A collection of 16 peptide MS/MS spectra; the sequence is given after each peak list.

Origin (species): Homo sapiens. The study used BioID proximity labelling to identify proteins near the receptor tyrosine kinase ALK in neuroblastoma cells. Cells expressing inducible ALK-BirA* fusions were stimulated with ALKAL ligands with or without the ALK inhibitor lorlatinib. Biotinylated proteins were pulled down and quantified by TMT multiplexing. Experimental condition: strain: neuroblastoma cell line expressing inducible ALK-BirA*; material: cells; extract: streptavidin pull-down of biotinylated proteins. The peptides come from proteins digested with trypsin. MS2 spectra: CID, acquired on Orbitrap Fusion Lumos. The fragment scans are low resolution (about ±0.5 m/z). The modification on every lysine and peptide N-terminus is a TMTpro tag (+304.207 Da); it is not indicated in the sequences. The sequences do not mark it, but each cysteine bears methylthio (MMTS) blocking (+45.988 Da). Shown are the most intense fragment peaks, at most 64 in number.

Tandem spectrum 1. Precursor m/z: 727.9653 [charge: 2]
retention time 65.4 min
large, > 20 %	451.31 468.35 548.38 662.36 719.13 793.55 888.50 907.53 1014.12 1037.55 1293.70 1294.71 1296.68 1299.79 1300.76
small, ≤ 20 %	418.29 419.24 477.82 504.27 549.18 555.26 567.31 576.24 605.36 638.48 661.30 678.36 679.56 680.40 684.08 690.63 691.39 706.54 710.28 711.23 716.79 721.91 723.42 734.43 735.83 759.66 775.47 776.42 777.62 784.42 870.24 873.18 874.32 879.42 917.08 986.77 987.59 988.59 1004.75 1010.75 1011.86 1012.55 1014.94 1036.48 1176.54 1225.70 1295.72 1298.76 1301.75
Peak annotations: 451.31 is y1 +K, 548.38 is y2 +P, 775.47 is y4 +LN, 888.50 is y5 +L, 987.59 is y6 +V, 468.35 is b1 +Y, 567.31 is b2 +V, 680.40 is b3 +L, 793.55 is b4 +L, 907.53 is b5 +N, 662.36 is y3 or b3-H2O, 719.13 is precursor-H2O++, 549.18 is y2 iso1, 776.42 is y4 iso1
Proposed sequence: YVLLNPK
Reliability: 99%

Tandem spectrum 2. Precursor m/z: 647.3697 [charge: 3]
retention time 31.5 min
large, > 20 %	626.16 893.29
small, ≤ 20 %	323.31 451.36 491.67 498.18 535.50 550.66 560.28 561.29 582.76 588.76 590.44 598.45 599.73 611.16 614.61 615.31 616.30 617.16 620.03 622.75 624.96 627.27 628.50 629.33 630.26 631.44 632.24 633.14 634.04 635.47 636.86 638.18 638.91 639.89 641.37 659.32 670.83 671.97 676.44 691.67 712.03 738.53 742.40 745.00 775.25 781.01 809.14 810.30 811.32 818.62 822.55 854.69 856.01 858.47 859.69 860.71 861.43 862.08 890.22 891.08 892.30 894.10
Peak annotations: 451.36 is y1 +K, 742.40 is y4 +GSM[Oxidation]
Proposed sequence: KASSSEGSM[Oxidation]K
Reliability: 90%

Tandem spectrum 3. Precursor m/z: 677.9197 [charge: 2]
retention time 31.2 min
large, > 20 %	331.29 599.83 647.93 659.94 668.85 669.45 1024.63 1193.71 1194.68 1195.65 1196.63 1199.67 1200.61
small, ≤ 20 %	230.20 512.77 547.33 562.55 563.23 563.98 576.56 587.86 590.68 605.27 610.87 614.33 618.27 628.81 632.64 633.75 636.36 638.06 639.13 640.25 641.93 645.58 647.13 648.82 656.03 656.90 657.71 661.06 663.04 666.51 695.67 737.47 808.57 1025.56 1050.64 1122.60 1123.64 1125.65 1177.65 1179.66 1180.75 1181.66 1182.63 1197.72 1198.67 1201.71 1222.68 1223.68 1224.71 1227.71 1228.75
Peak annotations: 331.29 is y3 +VGR, 547.33 is y5 +SE, 618.27 is y6 +A, 737.47 is b1 +K, 808.57 is b2 +A, 1024.63 is b4 +SE, 562.55 is b5++ +V, 1180.75 is b6 +G, 668.85 is precursor-H2O++, 1025.56 is b4 iso1, 1181.66 is b6 iso1
Proposed sequence: KASEVGR
Reliability: 99%

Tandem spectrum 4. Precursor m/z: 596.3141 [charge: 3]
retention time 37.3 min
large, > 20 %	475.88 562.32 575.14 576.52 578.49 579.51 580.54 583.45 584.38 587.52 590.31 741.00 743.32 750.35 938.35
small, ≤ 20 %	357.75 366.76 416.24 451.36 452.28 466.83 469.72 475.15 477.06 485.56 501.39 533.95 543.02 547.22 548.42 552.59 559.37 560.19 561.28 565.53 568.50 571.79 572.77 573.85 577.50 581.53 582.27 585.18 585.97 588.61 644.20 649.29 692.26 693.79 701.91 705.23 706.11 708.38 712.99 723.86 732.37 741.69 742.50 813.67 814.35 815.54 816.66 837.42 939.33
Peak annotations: 649.29 is y5, 837.42 is y7 +ST, 938.35 is y8 +T, 469.72 is y8++, 475.88 is b7++, 562.32 is b3 or y4, 732.37 is b5-H2O or y6-H2O, 750.35 is y6 or b5, 590.31 is precursor-H2O+++, 939.33 is y8 iso1
Proposed sequence: TGVSTVTSTSYSHR
Reliability: 90%

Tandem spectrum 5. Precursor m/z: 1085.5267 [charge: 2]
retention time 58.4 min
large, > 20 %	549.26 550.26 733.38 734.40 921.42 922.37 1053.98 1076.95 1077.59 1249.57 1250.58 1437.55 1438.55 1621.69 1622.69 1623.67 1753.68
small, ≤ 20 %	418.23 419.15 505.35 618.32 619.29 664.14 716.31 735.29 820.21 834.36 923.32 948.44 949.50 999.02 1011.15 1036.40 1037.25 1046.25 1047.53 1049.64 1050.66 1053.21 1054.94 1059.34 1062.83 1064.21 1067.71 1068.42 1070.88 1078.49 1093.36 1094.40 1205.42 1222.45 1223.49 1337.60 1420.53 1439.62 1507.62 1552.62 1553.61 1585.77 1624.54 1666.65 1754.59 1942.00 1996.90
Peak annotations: 549.26 is y5, 664.14 is y6 +D, 834.36 is y8 +GL, 921.42 is y9 +S, 1036.40 is y10 +D, 1093.36 is y11 +G, 1222.45 is y12 +E, 1437.55 is y14 +SQ, 1552.62 is y15 +D, 418.23 is b1 +L, 505.35 is b2 +S, 618.32 is b3 +L, 733.38 is b4 +D, 948.44 is b6 +SQ, 1077.59 is b7 +E, 1249.57 is b9 +GD, 1621.69 is b13, 1205.42 is y12-NH3, 1420.53 is y14-NH3, 1049.64 is a7, 1076.95 is precursor-H2O++, 550.26 is y5 iso1, 619.29 is b3 iso1, 734.40 is b4 iso1, 1078.49 is b7 iso1
Proposed sequence: LSLDSQEGDSGLDSGTER
Reliability: 99%

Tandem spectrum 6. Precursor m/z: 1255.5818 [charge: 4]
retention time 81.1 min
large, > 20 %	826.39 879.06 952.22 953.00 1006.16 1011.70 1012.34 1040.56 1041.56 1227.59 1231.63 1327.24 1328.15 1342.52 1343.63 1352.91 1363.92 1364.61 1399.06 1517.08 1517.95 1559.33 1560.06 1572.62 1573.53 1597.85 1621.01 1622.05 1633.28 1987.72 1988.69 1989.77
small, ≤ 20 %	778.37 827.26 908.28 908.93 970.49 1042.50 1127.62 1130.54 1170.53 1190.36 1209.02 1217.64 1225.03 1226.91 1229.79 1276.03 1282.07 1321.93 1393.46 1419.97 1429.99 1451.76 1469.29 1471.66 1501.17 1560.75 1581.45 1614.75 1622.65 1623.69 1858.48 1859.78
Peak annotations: 1040.56 is y10, 952.22 is y15++, 1229.79 is y19++, 1419.97 is y22++ +DHQ, 1517.08 is y24++ +PP, 1011.70 is y24+++, 1581.45 is y25++ +E, 1226.91 is y29+++, 826.39 is b5, 970.49 is b7 +GS, 1227.59 is b9 +AW, 1342.52 is b10 +D, 1471.66 is b11 +E, 1987.72 is b15, 1217.64 is b19++, 1559.33 is b24++, 1429.99 is b32+++, 1327.24 is y31+++ or b29+++, 827.26 is b5 iso1, 1343.63 is b10 iso1, 1988.69 is b15 iso1
Proposed sequence: MAGFDGSAWDEEEEEPPDHQYYNDFPGKEPPLGGVVDMR
Reliability: 90%

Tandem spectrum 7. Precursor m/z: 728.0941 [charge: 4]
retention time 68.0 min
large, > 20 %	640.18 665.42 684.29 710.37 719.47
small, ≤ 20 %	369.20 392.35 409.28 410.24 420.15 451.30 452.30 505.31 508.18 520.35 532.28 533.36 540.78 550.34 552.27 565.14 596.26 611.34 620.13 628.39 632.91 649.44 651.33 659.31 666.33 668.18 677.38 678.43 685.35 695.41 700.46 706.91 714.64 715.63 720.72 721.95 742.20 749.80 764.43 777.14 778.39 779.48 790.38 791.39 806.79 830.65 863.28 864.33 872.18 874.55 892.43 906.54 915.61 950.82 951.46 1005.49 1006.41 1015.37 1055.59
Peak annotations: 420.15 is y3 +MNR, 620.13 is y5 +EA, 915.61 is y13++, 392.35 is b1 +S, 520.35 is b2 +Q, 651.33 is b3 +M, 540.78 is b7++, 742.20 is b11++, 906.54 is y13-H2O++
Proposed sequence: SQMTQEASDEAEDMKEAMNR
Reliability: 90%

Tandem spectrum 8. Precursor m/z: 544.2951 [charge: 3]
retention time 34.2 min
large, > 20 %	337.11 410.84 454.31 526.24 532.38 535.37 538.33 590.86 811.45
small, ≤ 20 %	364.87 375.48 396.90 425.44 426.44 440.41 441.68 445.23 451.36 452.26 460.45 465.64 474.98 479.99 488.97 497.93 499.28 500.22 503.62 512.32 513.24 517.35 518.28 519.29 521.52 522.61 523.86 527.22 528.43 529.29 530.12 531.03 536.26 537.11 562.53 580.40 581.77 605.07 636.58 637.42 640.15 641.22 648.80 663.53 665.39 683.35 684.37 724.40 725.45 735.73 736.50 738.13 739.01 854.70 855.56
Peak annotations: 451.36 is y1 +K, 580.40 is y2 +E, 637.42 is y3 +G, 724.40 is y4 +S, 811.45 is y5 +S, 474.98 is y6++ +H, 683.35 is b4, 410.84 is b5++ +H, 454.31 is b6++ +S, 497.93 is b7++ +S, 526.24 is b8++ +G, 590.86 is b9++ +E, 665.39 is b4-H2O, 488.97 is b7-H2O++, 517.35 is b8-H2O++, 538.33 is precursor-H2O+++, 452.26 is y1 iso1, 684.37 is b4 iso1, 725.45 is y4 iso1
Proposed sequence: SGSFHSSGEK
Reliability: 99%

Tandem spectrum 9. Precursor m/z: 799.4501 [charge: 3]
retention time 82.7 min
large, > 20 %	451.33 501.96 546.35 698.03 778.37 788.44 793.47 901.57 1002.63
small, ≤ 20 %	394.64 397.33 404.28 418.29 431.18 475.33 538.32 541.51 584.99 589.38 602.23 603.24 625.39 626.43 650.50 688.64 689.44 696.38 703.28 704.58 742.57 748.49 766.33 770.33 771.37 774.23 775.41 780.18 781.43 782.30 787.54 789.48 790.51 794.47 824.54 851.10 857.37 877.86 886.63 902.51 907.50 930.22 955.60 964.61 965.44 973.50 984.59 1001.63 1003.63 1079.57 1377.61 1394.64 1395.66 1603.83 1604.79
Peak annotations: 451.33 is y1 +K, 538.32 is y2 +S, 625.39 is y3 +S, 696.38 is y4 +A, 793.47 is y5 +P, 397.33 is y5++, 907.50 is y6 +N, 964.61 is y7 +G, 1079.57 is y8 +D, 1394.64 is y11 +PSM, 698.03 is y11++, 748.49 is y12++ +T, 418.29 is b1 +L, 689.44 is b4 +SAL, 788.44 is b5 +V, 901.57 is b6 +L, 1002.63 is b7 +T, 501.96 is b7++, 1603.83 is b13, 851.10 is b14++ +P, 886.63 is b15++ +A, 930.22 is b16++ +S, 973.50 is b17++ +S, 775.41 is y5-H2O, 1377.61 is y11-NH3, 984.59 is b7-H2O, 584.99 is b9-H2O++, 650.50 is b10-H2O++, 626.43 is y3 iso1, 789.48 is b5 iso1, 794.47 is y5 iso1, 902.51 is b6 iso1, 965.44 is y7 iso1, 1003.63 is b7 iso1, 1395.66 is y11 iso1, 1604.79 is b13 iso1
Proposed sequence: LSALVLTPSMDGNPASSK
Reliability: 99%

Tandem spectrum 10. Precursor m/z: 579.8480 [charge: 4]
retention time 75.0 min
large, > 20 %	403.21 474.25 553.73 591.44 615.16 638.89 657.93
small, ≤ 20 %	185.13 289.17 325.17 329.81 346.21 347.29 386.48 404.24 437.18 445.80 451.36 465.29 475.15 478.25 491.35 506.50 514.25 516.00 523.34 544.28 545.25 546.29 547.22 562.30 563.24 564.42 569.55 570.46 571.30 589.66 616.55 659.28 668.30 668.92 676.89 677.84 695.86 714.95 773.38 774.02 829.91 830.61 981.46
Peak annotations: 289.17 is y3 +GGR, 346.21 is y4 +G, 403.21 is y5 +G, 474.25 is y6 +A, 545.25 is y7 +A, 329.81 is y8++ +I, 491.35 is y11++ +PLI, 638.89 is y14++ +VPV, 570.46 is b5++, 668.30 is b7++ +PV, 773.38 is b9++ +PL, 829.91 is b10++ +I, 404.24 is y5 iso1, 475.15 is y6 iso1, 546.29 is y7 iso1
Proposed sequence: MKDGVPVPLIIAAGGGGR
Reliability: 99%

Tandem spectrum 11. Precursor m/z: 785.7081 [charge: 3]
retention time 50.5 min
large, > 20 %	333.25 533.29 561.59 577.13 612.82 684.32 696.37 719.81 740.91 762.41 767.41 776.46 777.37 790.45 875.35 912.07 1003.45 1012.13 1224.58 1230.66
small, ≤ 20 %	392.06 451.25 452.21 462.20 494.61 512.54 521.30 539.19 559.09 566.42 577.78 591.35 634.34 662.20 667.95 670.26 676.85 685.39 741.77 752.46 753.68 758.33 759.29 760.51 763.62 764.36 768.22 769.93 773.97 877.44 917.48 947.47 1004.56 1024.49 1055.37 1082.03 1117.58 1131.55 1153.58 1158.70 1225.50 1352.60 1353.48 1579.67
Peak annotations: 333.25 is y3 +SAR, 462.20 is y4 +E, 533.29 is y5 +A, 662.20 is y6 +E, 776.46 is y7 +N, 875.35 is y8 +V, 1003.45 is y9 +Q, 1131.55 is y10 +Q, 566.42 is y10++, 521.30 is b2 +SE, 634.34 is b3 +L, 762.41 is b4 +Q, 877.44 is b5 +D, 1024.49 is b6 +M[Oxidation], 1153.58 is b7 +E, 1224.58 is b8 +A, 612.82 is b8++, 1352.60 is b9 +Q, 676.85 is b9++, 740.91 is b10++ +Q, 1579.67 is b11 +V, 790.45 is b11++, 912.07 is b13++ +NE, 947.47 is b14++ +A, 1012.13 is b15++ +E, 1055.37 is b16++ +S, 758.33 is y7-H2O, 759.29 is y7-NH3, 667.95 is b9-H2O++, 1082.03 is b17-H2O++, 777.37 is y7 iso1, 1004.56 is y9 iso1, 1225.50 is b8 iso1, 1353.48 is b9 iso1
Proposed sequence: SELQDM[Oxidation]EAQQVNEAESAR
Reliability: 99%

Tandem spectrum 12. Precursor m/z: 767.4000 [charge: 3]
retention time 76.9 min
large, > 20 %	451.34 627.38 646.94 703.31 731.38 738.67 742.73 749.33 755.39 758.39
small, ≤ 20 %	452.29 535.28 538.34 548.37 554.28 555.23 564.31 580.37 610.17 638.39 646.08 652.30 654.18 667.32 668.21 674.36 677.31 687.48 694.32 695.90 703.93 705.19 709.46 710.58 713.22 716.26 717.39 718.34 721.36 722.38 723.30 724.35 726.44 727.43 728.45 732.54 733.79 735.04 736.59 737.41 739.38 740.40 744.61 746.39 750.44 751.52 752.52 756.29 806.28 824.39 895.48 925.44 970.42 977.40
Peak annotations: 451.34 is y1 +K, 580.37 is y2 +E, 709.46 is y3 +E, 824.39 is y4 +D, 895.48 is y5 +A, 717.39 is b4, 977.40 is b6 +ME, 646.94 is b9++ +EEG, 703.31 is b10++ +L, 738.67 is b11++ +A, 925.44 is b14++ +DEE, 452.29 is y1 iso1
Proposed sequence: LEVAMEEEGLADEEK
Reliability: 90%

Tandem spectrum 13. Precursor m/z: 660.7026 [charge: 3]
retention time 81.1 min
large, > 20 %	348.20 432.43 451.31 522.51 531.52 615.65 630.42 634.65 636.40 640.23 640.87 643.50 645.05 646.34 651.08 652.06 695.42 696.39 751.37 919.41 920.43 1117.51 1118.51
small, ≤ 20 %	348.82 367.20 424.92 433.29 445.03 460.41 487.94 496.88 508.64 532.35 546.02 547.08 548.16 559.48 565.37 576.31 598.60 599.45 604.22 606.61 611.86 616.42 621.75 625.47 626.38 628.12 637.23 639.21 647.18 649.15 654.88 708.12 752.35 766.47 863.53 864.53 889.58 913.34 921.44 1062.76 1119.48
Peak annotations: 451.31 is y1 +K, 695.42 is y3 +PF, 348.20 is y3++, 766.47 is y4 +A, 863.53 is y5 +P, 432.43 is y5++, 531.52 is y7++ +PT, 615.65 is y9++ +PA, 751.37 is b4, 919.41 is b6 +PA, 460.41 is b6++, 508.64 is b7++ +P, 1117.51 is b8 +T, 559.48 is b8++, 643.50 is b10++ +PA, 654.88 is precursor-H2O+++, 696.39 is y3 iso1, 752.35 is b4 iso1, 864.53 is y5 iso1, 920.43 is b6 iso1
Proposed sequence: SCPLPAPTPAPFK
Reliability: 99%

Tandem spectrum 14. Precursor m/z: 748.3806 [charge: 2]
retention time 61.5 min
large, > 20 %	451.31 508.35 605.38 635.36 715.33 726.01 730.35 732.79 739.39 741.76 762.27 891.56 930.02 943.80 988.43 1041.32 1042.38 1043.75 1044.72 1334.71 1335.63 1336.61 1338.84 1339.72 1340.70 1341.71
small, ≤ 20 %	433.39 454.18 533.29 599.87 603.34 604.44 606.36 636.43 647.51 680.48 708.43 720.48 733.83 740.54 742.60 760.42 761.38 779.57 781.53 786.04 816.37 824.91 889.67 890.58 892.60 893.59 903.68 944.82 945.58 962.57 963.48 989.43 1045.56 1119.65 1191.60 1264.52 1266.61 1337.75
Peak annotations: 451.31 is y1 +K, 508.35 is y2 +G, 680.48 is y4 +GD, 781.53 is y5 +T, 1042.38 is y7 +NF, 454.18 is b1 +C, 715.33 is b3 +NF, 816.37 is b4 +T, 988.43 is b6 +GD, 433.39 is y1-H2O, 605.38 is y3-H2O, 739.39 is precursor-H2O++, 989.43 is b6 iso1
Proposed sequence: CNFTGDGK
Reliability: 95%

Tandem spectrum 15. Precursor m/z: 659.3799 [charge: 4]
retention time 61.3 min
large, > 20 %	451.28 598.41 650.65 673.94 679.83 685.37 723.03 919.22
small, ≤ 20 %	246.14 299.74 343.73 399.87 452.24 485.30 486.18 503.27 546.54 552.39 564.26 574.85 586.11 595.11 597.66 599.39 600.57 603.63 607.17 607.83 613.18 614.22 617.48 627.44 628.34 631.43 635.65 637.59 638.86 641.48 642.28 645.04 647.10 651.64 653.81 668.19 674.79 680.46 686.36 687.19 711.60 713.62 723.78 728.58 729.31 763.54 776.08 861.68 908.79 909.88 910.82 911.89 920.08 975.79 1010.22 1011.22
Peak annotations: 451.28 is y1 +K, 598.41 is y2 +F, 685.37 is y3 +S, 607.17 is y8++, 603.63 is b5++, 711.60 is b7++ +SE, 776.08 is b8++ +E, 861.68 is b10++ +NG, 919.22 is b11++ +D, 975.79 is b12++ +L, 1010.22 is b13-H2O++, 452.24 is y1 iso1, 599.39 is y2 iso1, 686.36 is y3 iso1
Proposed sequence: KINQLSEENGDLSFK
Reliability: 99%

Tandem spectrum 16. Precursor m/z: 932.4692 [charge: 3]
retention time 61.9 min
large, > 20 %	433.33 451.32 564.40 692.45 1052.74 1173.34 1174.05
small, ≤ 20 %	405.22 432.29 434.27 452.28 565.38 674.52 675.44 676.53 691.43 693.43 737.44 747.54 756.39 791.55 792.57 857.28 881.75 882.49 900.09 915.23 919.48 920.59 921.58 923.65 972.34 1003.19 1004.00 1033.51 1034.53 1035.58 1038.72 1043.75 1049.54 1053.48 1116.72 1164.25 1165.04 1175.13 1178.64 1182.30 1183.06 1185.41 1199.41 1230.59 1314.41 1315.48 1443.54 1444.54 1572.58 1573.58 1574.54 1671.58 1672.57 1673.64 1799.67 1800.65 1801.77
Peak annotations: 451.32 is y1 +K, 564.40 is y2 +L, 692.45 is y3 +Q, 791.55 is y4 +V, 920.59 is y5 +E, 1049.54 is y6 +E, 1178.64 is y7 +E, 1182.30 is y17++, 756.39 is b4, 919.48 is b5 +Y, 1033.51 is b6 +N, 1003.19 is b14++, 1052.74 is b15++ +V, 1116.72 is b16++ +Q, 1173.34 is b17++ +L, 674.52 is y3-H2O, 675.44 is y3-NH3, 405.22 is a1, 433.33 is b1 or y1-H2O, 452.28 is y1 iso1, 565.38 is y2 iso1, 676.53 is y3-NH3 iso1, 693.43 is y3 iso1, 792.57 is y4 iso1, 921.58 is y5 iso1, 1034.53 is b6 iso1
Proposed sequence: QPPEYNPNDEEEEEVQLK
Reliability: 99%